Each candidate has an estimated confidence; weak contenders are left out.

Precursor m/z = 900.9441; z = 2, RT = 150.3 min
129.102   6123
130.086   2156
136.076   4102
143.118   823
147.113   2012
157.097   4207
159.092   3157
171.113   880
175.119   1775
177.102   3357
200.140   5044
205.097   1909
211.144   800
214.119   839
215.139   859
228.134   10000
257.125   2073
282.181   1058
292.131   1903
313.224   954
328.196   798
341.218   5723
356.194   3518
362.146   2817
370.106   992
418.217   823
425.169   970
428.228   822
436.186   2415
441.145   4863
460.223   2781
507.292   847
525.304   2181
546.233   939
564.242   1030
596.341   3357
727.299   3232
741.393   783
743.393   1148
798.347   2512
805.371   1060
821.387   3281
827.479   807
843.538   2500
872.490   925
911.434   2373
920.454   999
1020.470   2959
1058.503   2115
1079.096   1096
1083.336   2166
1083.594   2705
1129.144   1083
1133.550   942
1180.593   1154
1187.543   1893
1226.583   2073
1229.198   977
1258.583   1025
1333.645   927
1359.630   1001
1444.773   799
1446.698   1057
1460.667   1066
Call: (carb)-LALTTAEFLAYQC(cam)EK (confidence 90%)
Precursor mass error: -1.5 ppm
Cleavages seen: 13 of 14
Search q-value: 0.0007
Protein: Vacuolar proton pump subunit B (NEMVEDRAFT_v1g99968, A7S0L1)
Residues: 258-272
Organism: Nematostella vectensis
Neutral mass: 1799.874 Da
Fragment ions: {"a1": 129.102, "y1-17": 130.086, "Imm-Y": 136.076, "y1": 147.113, "b1": 157.097, "a2": 200.140, "int LT": 215.139, "b2": 228.134, "int YQ": 292.131, "a3": 313.224, "b3": 341.218, "y3": 436.186, "b5-18": 525.304, "y4-18": 546.233, "y4": 564.242, "b6-18": 596.341, "y5": 727.299, "b7": 743.393, "y6": 798.347, "y7": 911.434, "y8": 1058.503, "y9": 1187.543, "y10": 1258.583, "y11": 1359.630, "y12": 1460.667}

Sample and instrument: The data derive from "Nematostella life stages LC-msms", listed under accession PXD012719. The sample comes from Nematostella vectensis. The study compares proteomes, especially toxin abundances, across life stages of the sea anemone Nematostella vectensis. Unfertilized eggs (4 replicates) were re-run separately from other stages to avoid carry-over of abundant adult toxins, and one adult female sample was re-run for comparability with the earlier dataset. The proteins underwent trypsin digestion. MS instrument: Q Exactive | fragmentation: HCD.